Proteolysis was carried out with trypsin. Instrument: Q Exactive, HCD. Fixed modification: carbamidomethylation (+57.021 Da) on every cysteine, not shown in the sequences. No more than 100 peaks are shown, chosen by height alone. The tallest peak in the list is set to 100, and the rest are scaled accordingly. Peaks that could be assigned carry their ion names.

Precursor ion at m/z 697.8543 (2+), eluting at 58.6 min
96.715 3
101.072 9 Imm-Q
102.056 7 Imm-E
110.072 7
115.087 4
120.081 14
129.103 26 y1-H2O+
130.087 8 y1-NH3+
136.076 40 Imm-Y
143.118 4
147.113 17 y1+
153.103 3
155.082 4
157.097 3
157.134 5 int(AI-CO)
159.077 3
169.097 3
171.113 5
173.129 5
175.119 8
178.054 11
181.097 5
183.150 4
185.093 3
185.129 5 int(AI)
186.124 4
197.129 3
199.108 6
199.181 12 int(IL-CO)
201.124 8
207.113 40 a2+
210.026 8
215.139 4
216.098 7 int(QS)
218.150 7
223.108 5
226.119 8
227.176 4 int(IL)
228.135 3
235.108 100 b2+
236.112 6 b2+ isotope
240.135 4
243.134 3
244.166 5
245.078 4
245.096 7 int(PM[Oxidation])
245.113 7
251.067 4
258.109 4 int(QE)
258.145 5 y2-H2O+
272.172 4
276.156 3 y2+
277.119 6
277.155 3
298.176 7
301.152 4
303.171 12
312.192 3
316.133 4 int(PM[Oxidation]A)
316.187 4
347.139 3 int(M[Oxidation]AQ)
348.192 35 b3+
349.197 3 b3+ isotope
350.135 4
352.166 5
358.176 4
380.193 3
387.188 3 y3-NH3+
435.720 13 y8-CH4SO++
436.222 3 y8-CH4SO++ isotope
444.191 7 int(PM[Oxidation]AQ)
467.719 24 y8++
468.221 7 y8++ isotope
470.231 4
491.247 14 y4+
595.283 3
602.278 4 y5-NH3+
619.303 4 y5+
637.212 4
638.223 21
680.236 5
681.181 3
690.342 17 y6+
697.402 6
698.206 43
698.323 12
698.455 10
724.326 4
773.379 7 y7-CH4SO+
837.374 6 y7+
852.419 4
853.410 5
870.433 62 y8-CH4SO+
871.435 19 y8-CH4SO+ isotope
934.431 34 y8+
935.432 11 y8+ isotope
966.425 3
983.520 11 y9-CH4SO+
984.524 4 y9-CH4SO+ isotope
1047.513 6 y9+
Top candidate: YAILPM[Oxidation]AQSQEK
Confidence: 99%
Lower-ranked matches: -
Modifications: oxidation on M6
Chemical formula: C61H99N15O20S
Monoisotopic mass: 1393.6912 Da
Share of listed intensity explained: 63%
Bonds covered: 9 of 11
Precursor neutral mass: 1393.694 Da
Stretches of unproven order: Y1-A2, S9-Q10